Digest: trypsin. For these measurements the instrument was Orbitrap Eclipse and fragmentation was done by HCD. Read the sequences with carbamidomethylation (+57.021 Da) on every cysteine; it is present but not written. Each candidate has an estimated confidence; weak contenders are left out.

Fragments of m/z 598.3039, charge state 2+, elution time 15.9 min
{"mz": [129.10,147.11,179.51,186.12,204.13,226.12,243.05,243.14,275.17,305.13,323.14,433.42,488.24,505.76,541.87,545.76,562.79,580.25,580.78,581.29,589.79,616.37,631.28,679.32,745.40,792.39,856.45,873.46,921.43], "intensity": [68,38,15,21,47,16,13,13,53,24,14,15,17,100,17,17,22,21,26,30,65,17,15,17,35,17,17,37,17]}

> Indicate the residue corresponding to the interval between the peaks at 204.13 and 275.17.
Taking the difference yields 71.04, in agreement with alanine (A), residue mass 71.04.

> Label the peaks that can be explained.
147.11 -> y1 +K, 204.13 -> y2 +G, 275.17 -> y3 +A, 616.37 -> y6 +VLE, 745.40 -> y7 +E, 873.46 -> y8 +Q, 505.76 -> y9 2+ +H, 562.79 -> y10 2+ +N, 323.14 -> b3 +ANH, 580.25 -> b5 +QE, 679.32 -> b6 +V, 792.39 -> b7 +L, 921.43 -> b8 +E, 129.10 -> y1-H2O, 186.12 -> y2-H2O, 856.45 -> y8-NH3, 305.13 -> b3-H2O, 589.79 -> prec-NH3 2+

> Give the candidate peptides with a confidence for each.
ANHQEVLEAGK - almost certain

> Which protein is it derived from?
Purine nucleoside phosphorylase (Pnp, A0A061ILE8), residues 312 to 322; it is shared, with other genes numbering 1.

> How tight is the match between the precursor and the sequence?
-5.1 ppm, based on a calculated m/z of 598.3069.